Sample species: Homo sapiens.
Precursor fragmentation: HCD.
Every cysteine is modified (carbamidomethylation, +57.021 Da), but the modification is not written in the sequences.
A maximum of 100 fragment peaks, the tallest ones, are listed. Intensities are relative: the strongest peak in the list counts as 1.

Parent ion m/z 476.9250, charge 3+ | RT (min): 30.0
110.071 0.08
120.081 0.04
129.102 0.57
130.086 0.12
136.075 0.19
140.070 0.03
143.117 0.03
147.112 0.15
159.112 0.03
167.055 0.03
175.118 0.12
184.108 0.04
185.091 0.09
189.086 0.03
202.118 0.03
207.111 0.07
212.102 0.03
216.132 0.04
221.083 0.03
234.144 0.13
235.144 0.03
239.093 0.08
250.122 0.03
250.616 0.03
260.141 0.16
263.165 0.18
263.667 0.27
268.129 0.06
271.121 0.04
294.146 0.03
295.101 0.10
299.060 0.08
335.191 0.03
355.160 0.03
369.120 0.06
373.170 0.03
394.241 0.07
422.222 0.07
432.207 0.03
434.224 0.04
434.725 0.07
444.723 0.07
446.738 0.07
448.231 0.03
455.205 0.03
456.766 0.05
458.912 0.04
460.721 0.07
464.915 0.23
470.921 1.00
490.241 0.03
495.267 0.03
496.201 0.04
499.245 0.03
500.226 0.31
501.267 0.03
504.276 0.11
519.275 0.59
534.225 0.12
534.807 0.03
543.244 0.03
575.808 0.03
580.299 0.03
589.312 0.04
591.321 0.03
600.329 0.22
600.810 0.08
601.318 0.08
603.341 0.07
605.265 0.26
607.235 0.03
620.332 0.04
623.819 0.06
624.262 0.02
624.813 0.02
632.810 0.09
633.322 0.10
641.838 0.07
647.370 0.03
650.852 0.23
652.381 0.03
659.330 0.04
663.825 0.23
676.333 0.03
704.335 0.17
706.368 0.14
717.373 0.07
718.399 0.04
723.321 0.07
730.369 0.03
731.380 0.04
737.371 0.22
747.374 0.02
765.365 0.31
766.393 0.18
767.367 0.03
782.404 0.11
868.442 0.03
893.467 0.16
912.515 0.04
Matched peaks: 470.921 precursor-H2O^3, 519.275 y5, 129.102 y1-H2O, 765.365 b7-NH3, 500.226 b4-NH3, 650.852 y12^2, 600.329 y11^2, 893.467 b8-NH3, 260.141 y5^2, 147.112 y1, 234.144 y2, 130.086 y1-NH3, 504.276 b9^2, 782.404 b7, 633.322 b12-NH3^2, 185.091 internal PS, 422.222 y4, 641.838 b12^2, 446.738 b8-H2O^2, 394.241 internal PPAK, 456.766 y9^2, 718.399 y7, 216.132 y2-H2O, 589.312 b11-H2O^2, 912.515 y9, 501.267 y5-H2O, 647.370 y6, 335.191 y3, 534.807 y10^2, 189.086 internal ST, 499.245 b4-H2O, 202.118 a2, 250.616 b4-NH3^2, 250.122 b4-H2O^2, 373.170 internal PSTS, 495.267 b9-H2O^2, 591.321 y11-H2O^2, 212.102 b2-H2O
Match: QTMRPPAKPSTSK - 0.99
Mods: none
Formula: C60H105N19O19S
Error: -1.6 ppm
Intensity explained: 53%
Bonds covered: 11 of 12
Protein's organism: Homo sapiens
Neutral mass: 1427.753 Da
Order not shown by the fragments: none